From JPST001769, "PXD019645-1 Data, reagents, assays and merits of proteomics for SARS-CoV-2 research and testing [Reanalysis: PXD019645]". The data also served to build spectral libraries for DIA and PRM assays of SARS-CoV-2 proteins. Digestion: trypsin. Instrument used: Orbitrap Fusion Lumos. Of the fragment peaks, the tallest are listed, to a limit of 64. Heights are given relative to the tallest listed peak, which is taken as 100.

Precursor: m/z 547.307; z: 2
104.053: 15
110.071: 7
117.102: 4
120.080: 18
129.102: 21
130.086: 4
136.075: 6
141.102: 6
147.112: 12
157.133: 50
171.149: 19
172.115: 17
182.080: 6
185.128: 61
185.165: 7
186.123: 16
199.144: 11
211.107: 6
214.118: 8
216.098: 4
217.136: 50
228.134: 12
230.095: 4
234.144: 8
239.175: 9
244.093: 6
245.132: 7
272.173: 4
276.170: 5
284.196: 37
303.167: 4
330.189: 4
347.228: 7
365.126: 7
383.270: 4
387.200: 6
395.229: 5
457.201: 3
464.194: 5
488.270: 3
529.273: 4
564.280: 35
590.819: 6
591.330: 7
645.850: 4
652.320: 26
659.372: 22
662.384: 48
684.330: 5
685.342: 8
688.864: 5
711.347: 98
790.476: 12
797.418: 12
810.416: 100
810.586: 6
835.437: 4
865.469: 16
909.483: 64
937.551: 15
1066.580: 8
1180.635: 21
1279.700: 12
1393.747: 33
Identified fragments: {"y1 +K": 147.112, "y2 +S": 234.144, "y3 +I": 347.228, "y5 +GC(+57.02)": 564.280, "y6 +F": 711.347, "y7 +V": 810.416, "y8 +V": 909.483, "b2 +AL": 185.128, "b3 +V": 284.196, "y1-H2O": 129.102, "y1-NH3": 130.086, "a2": 157.133, "int VV-CO": 171.149, "int VV": 199.144, "int FGC(+57.02)": 365.126, "int VFGC(+57.02)": 464.194, "imm F": 120.080}
Potential peptides:
* ALVVFGC(+57.02)ISK | confident, 99%
Elemental formula: C50H84N12O13S
Monoisotopic mass: 1092.6002 Da
Matched intensity: 53%
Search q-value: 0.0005